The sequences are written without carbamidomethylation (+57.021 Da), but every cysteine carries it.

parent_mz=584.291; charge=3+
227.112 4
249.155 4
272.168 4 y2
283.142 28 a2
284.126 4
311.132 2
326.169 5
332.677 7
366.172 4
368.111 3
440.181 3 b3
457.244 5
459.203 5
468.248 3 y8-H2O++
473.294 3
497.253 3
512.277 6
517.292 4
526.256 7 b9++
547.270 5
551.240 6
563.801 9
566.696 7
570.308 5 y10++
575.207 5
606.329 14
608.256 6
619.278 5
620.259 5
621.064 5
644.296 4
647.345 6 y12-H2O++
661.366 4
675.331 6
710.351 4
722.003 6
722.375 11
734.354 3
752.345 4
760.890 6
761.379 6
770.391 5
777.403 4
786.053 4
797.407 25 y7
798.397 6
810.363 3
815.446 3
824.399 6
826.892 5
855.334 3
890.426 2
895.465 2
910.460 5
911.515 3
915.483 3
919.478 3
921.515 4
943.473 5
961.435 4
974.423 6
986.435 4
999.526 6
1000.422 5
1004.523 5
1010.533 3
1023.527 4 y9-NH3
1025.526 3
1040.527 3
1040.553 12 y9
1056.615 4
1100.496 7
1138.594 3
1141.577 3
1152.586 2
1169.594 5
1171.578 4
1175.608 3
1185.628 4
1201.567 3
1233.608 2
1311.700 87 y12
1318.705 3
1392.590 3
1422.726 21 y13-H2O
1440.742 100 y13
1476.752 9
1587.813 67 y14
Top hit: YFETAVSRPGLEEPR (90%)
Mods: none
Molecular formula: C78H119N21O25
Theoretical neutral mass: 1749.8686 Da
Intensity explained: 52%
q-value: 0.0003
Source protein: H-2 class I histocompatibility antigen, D-B alpha chain (H2-D1, P01899)
Residues: 31-45
Neutral mass: 1749.851 Da
Order not shown by the fragments: T4-A5, S7-R8, G10-E13, P14-R15

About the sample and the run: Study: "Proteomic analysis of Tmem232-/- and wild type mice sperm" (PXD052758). The origin of the sample is Mus musculus. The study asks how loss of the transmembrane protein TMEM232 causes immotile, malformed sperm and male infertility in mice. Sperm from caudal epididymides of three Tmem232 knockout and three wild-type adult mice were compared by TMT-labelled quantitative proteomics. Experimental condition: material: sperm from caudal epididymis; time: 8 weeks old; multiplexed genotypes: Tmem232 knockout and wild type. The digest was prepared with trypsin. The instrument used was timsTOF Pro. Peaks come from MaxQuant's processed lists, in which most multiply charged fragments are given as 1+.